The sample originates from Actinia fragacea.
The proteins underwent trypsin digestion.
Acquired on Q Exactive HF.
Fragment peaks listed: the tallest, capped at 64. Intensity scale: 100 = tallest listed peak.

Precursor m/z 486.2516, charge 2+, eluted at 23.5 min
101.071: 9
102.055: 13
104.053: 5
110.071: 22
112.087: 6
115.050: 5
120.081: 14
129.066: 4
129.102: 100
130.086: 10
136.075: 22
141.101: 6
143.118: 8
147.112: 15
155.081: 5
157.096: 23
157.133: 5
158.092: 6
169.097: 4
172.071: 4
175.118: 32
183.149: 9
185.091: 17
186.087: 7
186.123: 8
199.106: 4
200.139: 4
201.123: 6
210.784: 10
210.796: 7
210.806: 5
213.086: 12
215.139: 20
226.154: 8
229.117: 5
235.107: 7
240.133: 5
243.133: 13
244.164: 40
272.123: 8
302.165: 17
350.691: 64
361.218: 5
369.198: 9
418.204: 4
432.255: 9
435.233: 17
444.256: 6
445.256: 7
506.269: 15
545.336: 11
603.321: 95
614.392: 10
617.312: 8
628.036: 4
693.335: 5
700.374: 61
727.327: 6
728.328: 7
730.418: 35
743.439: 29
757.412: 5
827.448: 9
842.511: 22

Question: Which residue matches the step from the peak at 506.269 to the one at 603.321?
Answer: The gap is 97.052, which matches proline (P), residue mass 97.053.

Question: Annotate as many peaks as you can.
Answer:
ion	m/z
y1	175.12
y3	435.23
y4	506.27
y5	603.32
y5^2	302.17
y6	700.37
y6^2	350.69
b2	157.10
b3	272.12
y1-NH3	158.09
y3-NH3	418.20
a2	129.10
int. PA-CO	141.10
int. PA	169.10
int. DP-CO	185.09
int. DP	213.09
immonium R-NH3	112.09
immonium Y	136.08

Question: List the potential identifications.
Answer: GVDPPAPYR
Estimated confidence: 99%